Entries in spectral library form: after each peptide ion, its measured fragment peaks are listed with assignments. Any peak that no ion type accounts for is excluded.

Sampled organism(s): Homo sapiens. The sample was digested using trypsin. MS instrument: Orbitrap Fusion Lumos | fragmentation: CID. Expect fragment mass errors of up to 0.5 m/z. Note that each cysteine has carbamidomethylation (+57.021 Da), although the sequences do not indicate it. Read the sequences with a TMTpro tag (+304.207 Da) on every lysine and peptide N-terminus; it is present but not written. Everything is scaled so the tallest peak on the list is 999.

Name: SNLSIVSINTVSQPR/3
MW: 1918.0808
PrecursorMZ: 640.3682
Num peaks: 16
272.3 741 y2
400.3 233 y3
487.4 236 y4
550.9 481 y10^2+
586.3 96 y5
634.3 404 precursor-H2O^3+
667.5 178 b10^2+
687.3 194 y6
716.9 999 b11^2+
751.7 142 b12-H2O^2+
760.4 553 b12^2+
801.4 204 y7
815.6 192 b13-H2O^2+
824.4 139 b13^2+
918.6 157 b6
1118.7 124 b8
Confidence: 99%